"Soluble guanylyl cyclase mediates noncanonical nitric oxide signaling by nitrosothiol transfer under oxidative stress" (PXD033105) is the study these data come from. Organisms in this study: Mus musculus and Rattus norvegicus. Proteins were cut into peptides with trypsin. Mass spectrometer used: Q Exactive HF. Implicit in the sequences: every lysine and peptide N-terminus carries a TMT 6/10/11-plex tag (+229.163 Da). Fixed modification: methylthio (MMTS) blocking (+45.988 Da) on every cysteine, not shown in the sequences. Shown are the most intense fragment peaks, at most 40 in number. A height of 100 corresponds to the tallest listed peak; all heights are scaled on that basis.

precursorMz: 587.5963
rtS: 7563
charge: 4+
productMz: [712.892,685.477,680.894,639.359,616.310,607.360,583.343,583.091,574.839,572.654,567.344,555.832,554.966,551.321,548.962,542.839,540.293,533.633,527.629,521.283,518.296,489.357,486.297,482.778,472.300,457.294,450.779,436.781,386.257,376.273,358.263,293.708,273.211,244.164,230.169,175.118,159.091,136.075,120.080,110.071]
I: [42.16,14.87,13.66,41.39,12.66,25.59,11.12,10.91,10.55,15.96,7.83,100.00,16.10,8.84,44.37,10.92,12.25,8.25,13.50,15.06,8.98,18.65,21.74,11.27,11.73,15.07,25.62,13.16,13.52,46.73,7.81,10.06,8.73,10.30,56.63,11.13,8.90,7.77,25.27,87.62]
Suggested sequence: KTM(+15.99)EALEFHTVPLK (prob. 99%)
Monoisotopic mass: 2346.3590 Da
Precursor error: -1.2 ppm
Share of listed intensity explained: 51%
Backbone bonds with an ion: 10 of 13
From protein: Galectin-3-binding protein (Lgals3bp, O70513)
Protein positions: 376-389
Organism: Rattus norvegicus
Order not fixed by the main ion series: K1-E4
Peak identities:
ion	m/z
immonium H	110.071
immonium F	120.080
intact tag	230.169
y3(2+)	293.708
y1-H2O	358.263
y1	376.273
b4(2+)	482.778
y2	489.357
b5(2+)	518.296
b9(3+)	521.283
b10(3+)	554.966
b6(2+)	574.839
prec-H2O(4+)	583.091
prec-NH3(4+)	583.343
b7(2+)	639.359
y4	685.477
b8(2+)	712.892